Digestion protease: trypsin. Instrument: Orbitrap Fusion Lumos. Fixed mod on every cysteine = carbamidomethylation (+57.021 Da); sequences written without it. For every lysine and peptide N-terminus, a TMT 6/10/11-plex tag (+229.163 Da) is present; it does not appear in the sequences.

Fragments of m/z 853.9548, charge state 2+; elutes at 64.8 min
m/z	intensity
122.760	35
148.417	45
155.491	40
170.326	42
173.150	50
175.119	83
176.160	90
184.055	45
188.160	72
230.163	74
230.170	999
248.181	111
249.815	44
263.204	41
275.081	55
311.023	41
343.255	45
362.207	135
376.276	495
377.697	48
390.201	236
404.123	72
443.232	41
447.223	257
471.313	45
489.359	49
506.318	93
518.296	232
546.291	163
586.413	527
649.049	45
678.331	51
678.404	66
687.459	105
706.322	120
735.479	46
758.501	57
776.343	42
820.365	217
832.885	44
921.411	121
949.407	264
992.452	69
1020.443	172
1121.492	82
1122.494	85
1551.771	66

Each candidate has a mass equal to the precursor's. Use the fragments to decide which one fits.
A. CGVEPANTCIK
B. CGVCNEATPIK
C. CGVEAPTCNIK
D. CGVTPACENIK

Answer: B, CGVCNEATPIK. Tally of matched b and y ions: 5 for A, 13 for B, 5 for C and 5 for D.

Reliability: 0.99
Peak assignments: tag ion 230.170, CN internal 275.081, a1 362.207, y1 376.276, b1 390.201, CNE internal 404.123, b2 447.223, y2 489.359, a3 518.296, b3 546.291, y3 586.413, a4 678.331, y4 687.459, b4 706.322, y5 758.501, b5 820.365, a6 921.411, b6 949.407, a7 992.452, b7 1020.443, b8 1121.492, b8 13C 1122.494